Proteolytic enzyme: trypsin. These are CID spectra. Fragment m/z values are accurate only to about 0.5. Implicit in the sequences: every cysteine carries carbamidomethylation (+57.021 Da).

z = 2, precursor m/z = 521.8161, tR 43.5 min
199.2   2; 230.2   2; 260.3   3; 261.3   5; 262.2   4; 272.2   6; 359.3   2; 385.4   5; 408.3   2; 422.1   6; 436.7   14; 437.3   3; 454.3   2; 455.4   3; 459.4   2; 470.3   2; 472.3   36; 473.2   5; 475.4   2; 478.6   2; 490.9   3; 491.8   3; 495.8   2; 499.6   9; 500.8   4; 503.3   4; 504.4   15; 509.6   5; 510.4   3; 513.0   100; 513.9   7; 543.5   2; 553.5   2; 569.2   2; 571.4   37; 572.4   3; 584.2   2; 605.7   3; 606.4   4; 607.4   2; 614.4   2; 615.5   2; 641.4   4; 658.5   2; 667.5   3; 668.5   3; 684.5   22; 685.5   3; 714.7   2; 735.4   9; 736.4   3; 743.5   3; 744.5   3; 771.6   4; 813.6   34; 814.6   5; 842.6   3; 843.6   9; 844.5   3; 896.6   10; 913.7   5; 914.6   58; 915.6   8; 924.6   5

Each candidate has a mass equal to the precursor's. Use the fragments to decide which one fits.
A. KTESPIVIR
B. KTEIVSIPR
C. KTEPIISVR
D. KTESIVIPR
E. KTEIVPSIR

Option B. Count the b and y ions that match: 8 for A, 11 for B, 7 for C, 9 for D and 8 for E.

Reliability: near certain, 99%
Marked peaks: 513.0 = precursor-H2O++, 914.6 = y8, 571.4 = y5, 472.3 = y4, 813.6 = y7, 684.5 = y6, 896.6 = y8-H2O, 915.6 = y8 M+1, 272.2 = y2, 814.6 = y7 M+1, 385.4 = y3, 473.2 = y4 M+1, 771.6 = b7, 641.4 = b6-NH3, 685.5 = y6 M+1, 572.4 = y5 M+1, 667.5 = y6-NH3, 743.5 = a7, 658.5 = b6, 359.3 = b3, 230.2 = b2